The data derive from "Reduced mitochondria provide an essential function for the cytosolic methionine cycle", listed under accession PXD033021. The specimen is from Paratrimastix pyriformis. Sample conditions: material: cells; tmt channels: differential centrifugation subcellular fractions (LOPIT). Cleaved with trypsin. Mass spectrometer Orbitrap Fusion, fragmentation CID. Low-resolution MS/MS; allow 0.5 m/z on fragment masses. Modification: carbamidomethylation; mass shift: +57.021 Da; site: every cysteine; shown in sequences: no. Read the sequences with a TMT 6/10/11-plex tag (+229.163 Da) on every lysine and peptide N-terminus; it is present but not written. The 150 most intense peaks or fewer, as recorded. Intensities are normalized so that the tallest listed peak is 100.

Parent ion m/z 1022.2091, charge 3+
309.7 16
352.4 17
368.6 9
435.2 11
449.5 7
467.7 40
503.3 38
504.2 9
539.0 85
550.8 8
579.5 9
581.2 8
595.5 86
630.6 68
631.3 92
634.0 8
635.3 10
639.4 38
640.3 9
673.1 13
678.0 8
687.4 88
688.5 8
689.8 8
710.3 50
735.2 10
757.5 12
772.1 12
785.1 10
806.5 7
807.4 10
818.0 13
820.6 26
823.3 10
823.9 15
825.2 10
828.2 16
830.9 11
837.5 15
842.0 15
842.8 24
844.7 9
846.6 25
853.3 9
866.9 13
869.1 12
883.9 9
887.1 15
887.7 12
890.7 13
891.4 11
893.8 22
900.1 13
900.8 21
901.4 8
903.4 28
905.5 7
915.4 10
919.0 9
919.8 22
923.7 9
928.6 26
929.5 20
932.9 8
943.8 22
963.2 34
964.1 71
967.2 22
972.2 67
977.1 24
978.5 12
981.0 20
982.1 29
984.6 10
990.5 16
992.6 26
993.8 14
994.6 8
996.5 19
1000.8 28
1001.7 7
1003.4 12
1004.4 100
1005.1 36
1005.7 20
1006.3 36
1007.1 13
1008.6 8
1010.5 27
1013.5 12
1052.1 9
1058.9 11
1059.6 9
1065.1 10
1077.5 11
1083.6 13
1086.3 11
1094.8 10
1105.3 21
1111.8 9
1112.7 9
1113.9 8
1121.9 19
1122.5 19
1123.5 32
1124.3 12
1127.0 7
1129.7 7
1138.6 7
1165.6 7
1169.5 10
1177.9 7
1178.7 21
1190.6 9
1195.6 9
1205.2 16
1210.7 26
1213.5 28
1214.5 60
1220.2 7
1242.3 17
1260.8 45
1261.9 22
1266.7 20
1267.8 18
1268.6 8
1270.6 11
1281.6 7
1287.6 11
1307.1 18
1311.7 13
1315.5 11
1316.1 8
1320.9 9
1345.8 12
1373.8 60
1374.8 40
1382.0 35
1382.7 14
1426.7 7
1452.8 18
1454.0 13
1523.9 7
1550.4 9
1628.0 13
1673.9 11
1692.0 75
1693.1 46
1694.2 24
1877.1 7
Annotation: 435.2 is y3 | 639.4 is y5 | 710.3 is y6 | 1122.5 is y10 | 1266.7 is y12 | 634.0 is y12²⁺ | 1452.8 is y14 | 1692.0 is y17 | 846.6 is y17²⁺ | 903.4 is y18²⁺ | 1094.8 is y23²⁺ | 467.7 is b7²⁺ | 503.3 is b8²⁺ | 539.0 is b9²⁺ | 595.5 is b10²⁺ | 1260.8 is b11 | 631.3 is b11²⁺ | 1373.8 is b12 | 687.4 is b12²⁺ | 807.4 is b15²⁺ | 842.8 is b16²⁺ | 900.1 is b17²⁺ | 928.6 is b18²⁺ | 972.2 is b19²⁺ | 1121.9 is b22²⁺ | 1316.1 is b26²⁺ | 806.5 is y7-NH3 | 963.2 is b19-H2O²⁺ | 640.3 is y5 13C | 1261.9 is b11 13C | 1267.8 is y12 13C | 1374.8 is b12 13C | 1693.1 is y17 13C
Assignment: HTPAQLGAALALPAAADGSTPTLAGFMER (confidence 99%)
Monoisotopic mass: 3063.6014 Da; Precursor mass error: +1.3 ppm; Matched intensity: 39%; Bonds covered: 16 of 28; Species: Paratrimastix pyriformis; Observed mass: 3063.605 Da; Stretches of unproven order: H1-L6, P13-A15, T20-T22, G25-F26, M27-R29